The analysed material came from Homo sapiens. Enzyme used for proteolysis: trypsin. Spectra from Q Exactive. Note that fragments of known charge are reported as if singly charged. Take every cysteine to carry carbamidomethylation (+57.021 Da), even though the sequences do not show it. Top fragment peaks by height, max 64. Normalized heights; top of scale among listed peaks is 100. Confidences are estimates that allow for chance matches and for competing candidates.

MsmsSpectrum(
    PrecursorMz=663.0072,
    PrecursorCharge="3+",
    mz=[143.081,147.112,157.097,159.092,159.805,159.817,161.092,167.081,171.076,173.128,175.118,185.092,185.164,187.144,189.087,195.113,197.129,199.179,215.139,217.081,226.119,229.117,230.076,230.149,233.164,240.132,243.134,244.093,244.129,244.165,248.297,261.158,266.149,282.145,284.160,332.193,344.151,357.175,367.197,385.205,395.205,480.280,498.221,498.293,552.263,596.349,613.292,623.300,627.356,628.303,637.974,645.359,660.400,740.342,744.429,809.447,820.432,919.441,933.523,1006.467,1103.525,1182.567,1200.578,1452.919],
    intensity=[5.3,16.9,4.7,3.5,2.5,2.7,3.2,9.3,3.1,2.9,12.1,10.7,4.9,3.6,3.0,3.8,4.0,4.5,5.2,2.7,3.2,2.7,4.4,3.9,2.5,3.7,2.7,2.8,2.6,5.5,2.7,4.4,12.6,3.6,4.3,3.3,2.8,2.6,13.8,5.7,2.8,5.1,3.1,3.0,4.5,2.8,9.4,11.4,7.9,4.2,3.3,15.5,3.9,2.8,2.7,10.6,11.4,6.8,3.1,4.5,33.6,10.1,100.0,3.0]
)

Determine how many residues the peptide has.
Length: 19 residues.

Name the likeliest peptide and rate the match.
AAPSVTLFPPSSEELQ[+0.9840]ANK
P(correct): 0.90
Not ruled out: none

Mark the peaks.
143.081 = b2; 147.112 = y1; 157.097 = int. PS-CO; 167.081 = int. PS-H2O; 185.092 = int. PS; 187.144 = int. TL-CO; 189.087 = int. SE-CO; 195.113 = int. PP; 197.129 = int. TL-H2O; 215.139 = int. TL; 217.081 = int. SE; 240.132 = b3; 243.134 = int. EL; 244.129 = y2-NH3; 261.158 = y2; 266.149 = int. PSV-H2O; 282.145 = int. PPS; 284.160 = int. PSV; 332.193 = y3; 385.205 = int. PSVT; 498.221 = int. PPSSE; 498.293 = int. PSVTL; 552.263 = y10++; 645.359 = int. PSVTLF; 919.441 = y8; 1006.467 = y9; 1103.525 = y10; 1182.567 = y11-H2O; 1200.578 = y11